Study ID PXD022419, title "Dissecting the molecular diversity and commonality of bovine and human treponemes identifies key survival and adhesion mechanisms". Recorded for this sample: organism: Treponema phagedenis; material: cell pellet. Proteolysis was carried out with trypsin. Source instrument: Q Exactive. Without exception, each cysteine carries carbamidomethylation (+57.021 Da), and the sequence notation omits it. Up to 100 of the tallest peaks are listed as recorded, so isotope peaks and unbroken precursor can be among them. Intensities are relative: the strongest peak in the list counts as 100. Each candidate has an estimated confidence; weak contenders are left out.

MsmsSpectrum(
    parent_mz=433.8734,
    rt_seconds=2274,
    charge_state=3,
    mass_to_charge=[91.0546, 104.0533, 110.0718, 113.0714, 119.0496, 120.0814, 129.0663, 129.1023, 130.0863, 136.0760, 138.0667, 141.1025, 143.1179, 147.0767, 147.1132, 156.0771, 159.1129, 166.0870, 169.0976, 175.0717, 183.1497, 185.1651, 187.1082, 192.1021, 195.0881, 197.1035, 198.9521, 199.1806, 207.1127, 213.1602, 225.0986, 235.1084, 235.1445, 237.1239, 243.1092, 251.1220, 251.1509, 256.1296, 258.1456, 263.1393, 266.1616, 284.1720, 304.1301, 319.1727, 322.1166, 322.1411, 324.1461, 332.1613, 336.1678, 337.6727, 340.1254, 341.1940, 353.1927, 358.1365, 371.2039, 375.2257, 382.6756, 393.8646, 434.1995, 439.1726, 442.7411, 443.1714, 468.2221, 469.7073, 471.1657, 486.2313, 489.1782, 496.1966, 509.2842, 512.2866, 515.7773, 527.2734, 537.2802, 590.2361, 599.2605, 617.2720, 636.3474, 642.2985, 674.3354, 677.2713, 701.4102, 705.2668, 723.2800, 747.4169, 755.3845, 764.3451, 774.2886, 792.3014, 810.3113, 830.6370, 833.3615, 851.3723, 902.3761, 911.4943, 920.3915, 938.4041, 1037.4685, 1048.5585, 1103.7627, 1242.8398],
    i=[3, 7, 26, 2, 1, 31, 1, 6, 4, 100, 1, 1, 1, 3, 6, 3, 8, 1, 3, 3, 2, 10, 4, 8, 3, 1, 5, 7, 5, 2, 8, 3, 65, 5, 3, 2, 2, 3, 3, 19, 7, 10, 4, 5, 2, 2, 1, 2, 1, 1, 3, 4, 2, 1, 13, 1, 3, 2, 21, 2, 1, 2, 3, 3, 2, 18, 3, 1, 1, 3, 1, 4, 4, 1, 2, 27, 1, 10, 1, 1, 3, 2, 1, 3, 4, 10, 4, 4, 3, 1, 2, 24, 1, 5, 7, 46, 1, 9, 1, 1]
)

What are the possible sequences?
#1 VYVSSFMDSHK (confident)

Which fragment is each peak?
immonium Y: 136.0760
a2: 235.1445
y8: 938.4041
immonium F: 120.0814
y5: 617.2720
immonium H: 110.0718
y7: 851.3723
b2: 263.1393
y4: 486.2313
y3: 371.2039
y2: 284.1720
y6: 764.3451
internal VS-CO: 159.1129
internal SH: 225.0986
immonium M: 104.0533
y8-H2O: 920.3915
y2-H2O: 266.1616
y1-H2O: 129.1023
y1: 147.1132
internal VS: 187.1082
y1-NH3: 130.0863
internal SSF-H2O: 304.1301
y4-H2O: 468.2221
y8++: 469.7073
y6++: 382.6756
internal SS-CO: 147.0767
internal DSH: 340.1254
internal VS-H2O: 169.0976
internal SS: 175.0717
y4-NH3++: 235.1084
y7-H2O: 833.3615
internal SSF: 322.1411
internal MDSH: 471.1657
y5-H2O: 599.2605
internal DSH-H2O: 322.1166
y3-H2O: 353.1927
y9: 1037.4685
internal SH-CO: 197.1035
Likely interfering peptide: IVYTPLHGTGALHVEK, 4+, precursor 434.49. Ions: b2 213.1602, y3 375.2257, y4 512.2866, y9 911.4943, y10 1048.5585